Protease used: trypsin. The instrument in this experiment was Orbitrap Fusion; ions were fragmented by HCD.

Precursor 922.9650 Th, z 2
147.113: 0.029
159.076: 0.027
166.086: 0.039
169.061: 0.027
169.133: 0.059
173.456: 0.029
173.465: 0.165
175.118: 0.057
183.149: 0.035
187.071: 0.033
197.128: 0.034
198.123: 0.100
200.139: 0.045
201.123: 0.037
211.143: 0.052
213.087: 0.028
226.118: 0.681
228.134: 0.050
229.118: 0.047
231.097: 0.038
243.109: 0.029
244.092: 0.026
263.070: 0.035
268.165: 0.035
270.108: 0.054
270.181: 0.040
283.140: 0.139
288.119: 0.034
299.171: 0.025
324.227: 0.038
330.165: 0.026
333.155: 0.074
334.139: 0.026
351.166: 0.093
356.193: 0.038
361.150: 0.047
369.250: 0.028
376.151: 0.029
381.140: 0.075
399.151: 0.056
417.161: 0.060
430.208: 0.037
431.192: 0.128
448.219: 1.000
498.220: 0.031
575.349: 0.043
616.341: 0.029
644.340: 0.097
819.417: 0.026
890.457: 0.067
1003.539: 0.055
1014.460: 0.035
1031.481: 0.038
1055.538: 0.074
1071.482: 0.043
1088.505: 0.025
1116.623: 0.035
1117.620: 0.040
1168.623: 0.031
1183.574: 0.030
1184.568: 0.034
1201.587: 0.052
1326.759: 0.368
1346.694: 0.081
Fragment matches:
- 166.086: y1 +F
- 351.166: y3 +QG
- 448.219: y4 +P
- 644.340: y6 +PV
- 243.109: b3 +GAN
- 356.193: b4 +L
- 1031.481: b10
- 1088.505: b11 +G
- 1201.587: b12 +L
- 333.155: y3-H2O
- 334.139: y3-NH3
- 430.208: y4-H2O
- 431.192: y4-NH3
- 1014.460: b10-NH3
- 1071.482: b11-NH3
- 1183.574: b12-H2O
- 1184.568: b12-NH3
- 268.165: internal GLP
- 283.140: internal PQG
- 299.171: internal ANL
Peptide: GANLAEM(+15.99)TNLGLPVPQGF
Posterior probability: 45%
Alternative assignments: GANLAEM(+15.99)TNIGLPVPQGF 45%